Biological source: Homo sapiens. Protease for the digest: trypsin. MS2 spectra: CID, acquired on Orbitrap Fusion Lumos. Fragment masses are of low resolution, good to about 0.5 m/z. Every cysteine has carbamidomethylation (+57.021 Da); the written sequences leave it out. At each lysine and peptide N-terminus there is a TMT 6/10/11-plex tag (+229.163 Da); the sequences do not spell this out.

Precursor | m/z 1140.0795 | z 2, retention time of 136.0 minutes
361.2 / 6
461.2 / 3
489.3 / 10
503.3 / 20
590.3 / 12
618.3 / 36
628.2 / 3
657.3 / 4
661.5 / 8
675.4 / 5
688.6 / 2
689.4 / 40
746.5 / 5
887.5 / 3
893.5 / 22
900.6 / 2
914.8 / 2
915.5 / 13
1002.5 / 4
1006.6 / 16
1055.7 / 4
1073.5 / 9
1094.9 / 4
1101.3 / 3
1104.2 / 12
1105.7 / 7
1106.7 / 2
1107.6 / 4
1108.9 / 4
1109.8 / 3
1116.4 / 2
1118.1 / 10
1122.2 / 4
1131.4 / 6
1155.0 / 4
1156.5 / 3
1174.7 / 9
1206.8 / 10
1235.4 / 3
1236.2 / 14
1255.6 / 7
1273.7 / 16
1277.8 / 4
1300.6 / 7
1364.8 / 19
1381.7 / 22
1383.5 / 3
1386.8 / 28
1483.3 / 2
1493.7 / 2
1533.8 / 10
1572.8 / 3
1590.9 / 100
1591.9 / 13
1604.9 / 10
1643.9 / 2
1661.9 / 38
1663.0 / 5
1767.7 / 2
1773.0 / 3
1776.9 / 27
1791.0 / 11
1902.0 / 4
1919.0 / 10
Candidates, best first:
* MQEAPESATVIFAGDTNLR (firm)
PTMs: only the fixed ones
Calculated monoisotopic mass: 2278.1466 Da
Cleavages seen: 14 of 18
Protein's organism: Homo sapiens
Stretches of unproven order: G14-D15, T16-R19
Assignments:
361.2 / 6 b1
461.2 / 3 unassigned
489.3 / 10 b2
503.3 / 20 y4
590.3 / 12 a3
618.3 / 36 y5 or b3
628.2 / 3 unassigned
657.3 / 4 unassigned
661.5 / 8 a4
675.4 / 5 y6
688.6 / 2 unassigned
689.4 / 40 b4
746.5 / 5 y7
887.5 / 3 a6
893.5 / 22 y8
900.6 / 2 unassigned
914.8 / 2 unassigned
915.5 / 13 b6
1002.5 / 4 b7
1006.6 / 16 y9
1055.7 / 4 unassigned
1073.5 / 9 b8
1094.9 / 4 unassigned
1101.3 / 3 unassigned
1104.2 / 12 unassigned
1105.7 / 7 y10
1106.7 / 2 y10 M+1
1107.6 / 4 unassigned
1108.9 / 4 unassigned
1109.8 / 3 unassigned
1116.4 / 2 unassigned
1118.1 / 10 unassigned
1122.2 / 4 unassigned
1131.4 / 6 unassigned
1155.0 / 4 unassigned
1156.5 / 3 b9-H2O
1174.7 / 9 b9
1206.8 / 10 y11
1235.4 / 3 unassigned
1236.2 / 14 unassigned
1255.6 / 7 b10-H2O
1273.7 / 16 b10
1277.8 / 4 y12
1300.6 / 7 unassigned
1364.8 / 19 y13
1381.7 / 22 unassigned
1383.5 / 3 unassigned
1386.8 / 28 b11
1483.3 / 2 unassigned
1493.7 / 2 y14
1533.8 / 10 b12
1572.8 / 3 y15-H2O
1590.9 / 100 y15
1591.9 / 13 y15 M+1
1604.9 / 10 b13
1643.9 / 2 unassigned
1661.9 / 38 y16
1663.0 / 5 y16 M+1
1767.7 / 2 unassigned
1773.0 / 3 y17-H2O
1776.9 / 27 b15
1791.0 / 11 y17
1902.0 / 4 y18-NH3
1919.0 / 10 y18